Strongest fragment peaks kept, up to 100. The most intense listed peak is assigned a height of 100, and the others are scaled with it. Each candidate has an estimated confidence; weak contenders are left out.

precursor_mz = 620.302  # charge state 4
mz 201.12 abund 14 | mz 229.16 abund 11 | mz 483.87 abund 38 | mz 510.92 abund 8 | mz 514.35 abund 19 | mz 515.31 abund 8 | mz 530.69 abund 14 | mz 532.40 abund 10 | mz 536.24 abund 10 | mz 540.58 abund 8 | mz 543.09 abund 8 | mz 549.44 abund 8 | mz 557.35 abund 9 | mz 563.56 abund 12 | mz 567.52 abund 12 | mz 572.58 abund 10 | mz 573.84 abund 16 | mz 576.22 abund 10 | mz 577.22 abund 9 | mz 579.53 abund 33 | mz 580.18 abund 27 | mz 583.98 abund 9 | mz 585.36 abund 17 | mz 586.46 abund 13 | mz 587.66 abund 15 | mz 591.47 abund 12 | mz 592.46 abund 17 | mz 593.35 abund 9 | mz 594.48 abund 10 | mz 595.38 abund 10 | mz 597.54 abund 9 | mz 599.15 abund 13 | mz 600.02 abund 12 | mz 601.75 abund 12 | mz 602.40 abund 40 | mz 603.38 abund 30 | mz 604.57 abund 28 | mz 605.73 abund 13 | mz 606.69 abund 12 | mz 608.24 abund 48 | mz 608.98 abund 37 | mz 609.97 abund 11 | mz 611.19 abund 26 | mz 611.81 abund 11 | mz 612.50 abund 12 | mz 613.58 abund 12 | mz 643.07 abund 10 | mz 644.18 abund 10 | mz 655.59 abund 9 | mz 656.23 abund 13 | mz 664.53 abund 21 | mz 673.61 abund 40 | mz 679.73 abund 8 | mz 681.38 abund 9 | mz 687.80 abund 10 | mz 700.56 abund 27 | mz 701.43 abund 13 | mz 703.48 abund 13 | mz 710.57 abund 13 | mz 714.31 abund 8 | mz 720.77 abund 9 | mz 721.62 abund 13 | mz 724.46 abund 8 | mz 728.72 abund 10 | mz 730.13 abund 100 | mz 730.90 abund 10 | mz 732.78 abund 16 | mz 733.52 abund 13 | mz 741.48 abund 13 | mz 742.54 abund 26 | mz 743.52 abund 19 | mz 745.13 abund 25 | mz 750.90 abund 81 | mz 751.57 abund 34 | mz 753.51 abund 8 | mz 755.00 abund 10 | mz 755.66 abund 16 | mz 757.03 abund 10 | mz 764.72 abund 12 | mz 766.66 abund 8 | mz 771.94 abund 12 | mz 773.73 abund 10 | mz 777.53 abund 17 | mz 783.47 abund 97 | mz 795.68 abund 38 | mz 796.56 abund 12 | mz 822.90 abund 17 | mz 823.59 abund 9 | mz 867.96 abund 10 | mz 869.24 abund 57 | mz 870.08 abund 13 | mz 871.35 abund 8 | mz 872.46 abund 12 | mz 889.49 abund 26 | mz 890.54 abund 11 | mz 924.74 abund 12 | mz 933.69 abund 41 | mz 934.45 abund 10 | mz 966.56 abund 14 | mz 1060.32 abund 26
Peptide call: DLGDLVEFMLEHIPQEVHDEL
Assignment confidence: confident, 99%
Formula: C110H168N26O37S; Calculated mass: 2477.1784 Da; Explained intensity: 40%; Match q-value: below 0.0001; Precursor neutral mass: 2477.179 Da; Order not shown by the fragments: D1-L2, G3-L5, P14-Q15, V17-E20
Annotated peaks:
* 612.50 = y5
* 741.48 = y6
* 966.56 = y8
* 483.87 = y8^2
* 608.98 = y10^2
* 673.61 = y11^2
* 730.13 = y12^2
* 795.68 = y13^2
* 933.69 = y15^2
* 750.90 = y19^3
* 229.16 = b2
* 514.35 = b5
* 742.54 = b7
* 889.49 = b8
* 567.52 = b10^2
* 700.56 = b12^2
* 757.03 = b13^2
* 783.47 = b20^3
* 724.46 = b7-H2O
* 869.24 = y14^2 or y7
* 515.31 = b5 iso1
* 890.54 = b8 iso1

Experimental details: The biological material was derived from Magallana gigas. Digestion: trypsin. The fragment scans are low resolution (about ±0.5 m/z).